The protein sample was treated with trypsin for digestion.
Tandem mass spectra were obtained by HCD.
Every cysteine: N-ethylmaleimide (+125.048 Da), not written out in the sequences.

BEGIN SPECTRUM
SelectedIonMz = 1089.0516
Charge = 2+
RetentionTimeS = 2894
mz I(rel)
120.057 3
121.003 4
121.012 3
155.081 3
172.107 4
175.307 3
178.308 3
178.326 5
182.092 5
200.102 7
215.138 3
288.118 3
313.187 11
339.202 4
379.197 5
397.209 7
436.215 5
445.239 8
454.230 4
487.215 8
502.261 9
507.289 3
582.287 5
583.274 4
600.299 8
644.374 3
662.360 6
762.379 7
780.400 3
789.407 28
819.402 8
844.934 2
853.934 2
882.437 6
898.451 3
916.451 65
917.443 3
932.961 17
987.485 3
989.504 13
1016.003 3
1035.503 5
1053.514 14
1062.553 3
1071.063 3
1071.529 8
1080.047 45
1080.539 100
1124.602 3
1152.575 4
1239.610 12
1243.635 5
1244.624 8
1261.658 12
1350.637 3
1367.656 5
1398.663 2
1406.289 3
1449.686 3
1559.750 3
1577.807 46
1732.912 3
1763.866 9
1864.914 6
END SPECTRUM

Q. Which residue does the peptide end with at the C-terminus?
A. That is lysine (K).

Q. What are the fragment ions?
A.
mz,ion
1080.539,prec-NH3++
916.451,y10
1577.807,y16
1080.047,prec-H2O++
789.407,y16++
932.961,y19++
1053.514,y11
989.504,y20++
1261.658,b12
1239.610,y13
313.187,b3
502.261,y6
1763.866,y18
1244.624,b12-NH3
819.402,y9
445.239,y5
600.299,b6
762.379,y8
397.209,b4-NH3
200.102,b2
882.437,y18++
1864.914,y19
662.360,int PLQSVH
1367.656,y14
582.287,b6-H2O
1243.635,b12-H2O
182.092,b2-H2O
1035.503,y11-H2O
339.202,int PLQ
454.230,b5-NH3
1152.575,y12
583.274,b6-NH3
172.107,a2
1350.637,y14-NH3
898.451,y10-H2O
288.118,int TGE
1016.003,b21++
1124.602,b11
780.400,y16-H2O++
155.081,int PG
987.485,b20++
215.138,int IT
853.934,y17++

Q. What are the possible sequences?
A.
1) QAITGEPLQSVHPGPYGPGSGK | 0.99

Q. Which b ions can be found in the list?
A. b2, b3, b6, b11, b12, b20 and b21.

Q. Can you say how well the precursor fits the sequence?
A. Theoretical m/z = 1089.0529, thus error = -1.2 ppm.